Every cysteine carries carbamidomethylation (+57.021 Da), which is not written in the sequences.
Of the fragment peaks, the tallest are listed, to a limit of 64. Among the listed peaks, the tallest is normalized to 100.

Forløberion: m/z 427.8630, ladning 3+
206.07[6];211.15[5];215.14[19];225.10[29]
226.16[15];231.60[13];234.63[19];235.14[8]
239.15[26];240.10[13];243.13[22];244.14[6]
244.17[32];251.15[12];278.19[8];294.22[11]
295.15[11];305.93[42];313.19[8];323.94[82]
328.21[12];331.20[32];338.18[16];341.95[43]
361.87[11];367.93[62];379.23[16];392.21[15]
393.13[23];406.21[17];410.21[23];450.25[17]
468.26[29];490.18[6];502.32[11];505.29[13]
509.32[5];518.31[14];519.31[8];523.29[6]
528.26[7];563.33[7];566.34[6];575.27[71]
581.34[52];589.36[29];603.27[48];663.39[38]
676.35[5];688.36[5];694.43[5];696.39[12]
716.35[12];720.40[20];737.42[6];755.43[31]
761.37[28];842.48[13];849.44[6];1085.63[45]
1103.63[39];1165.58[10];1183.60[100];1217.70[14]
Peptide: S[+79.9663]RS[+79.9663]PIIHSPK 0.99
PTMs: phosphorylation on S1 and phosphorylation on S3 | Elemental formula: C49H86N16O20P2 | Monoisotopic mass: 1280.5680 Da | Error: -0.6 ppm | Share of listed intensity explained: 23% | Bond coverage: 5 of 9 | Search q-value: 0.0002 | Protein match: Pre-mRNA cleavage complex 2 protein Pcf11 (PCF11, O94913) | Stretches of unproven order: S1-P4, P9-K10
Ion assignments: 226.16 -> y2-H2O | 234.63 -> y4++ | 244.17 -> y2 | 313.19 -> y3-H2O | 331.20 -> y3 | 338.18 -> internal IHS | 393.13 -> b3-H3PO4 | 450.25 -> y4-H2O | 468.26 -> y4 | 490.18 -> b4-H3PO4 | 563.33 -> y5-H2O | 581.34 -> y5 | 603.27 -> b5-H3PO4 | 694.43 -> y6 | 716.35 -> b6-H3PO4

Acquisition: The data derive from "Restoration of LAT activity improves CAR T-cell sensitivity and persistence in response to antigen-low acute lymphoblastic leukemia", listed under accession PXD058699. Derived from Homo sapiens. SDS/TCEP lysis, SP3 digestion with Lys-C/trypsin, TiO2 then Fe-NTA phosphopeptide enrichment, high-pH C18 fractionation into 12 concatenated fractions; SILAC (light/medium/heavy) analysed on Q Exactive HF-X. Digestion: trypsin. Spectrometer: Q Exactive HF-X. Fragment m/z values are singly charged equivalents where a charge could be assigned, and as recorded otherwise.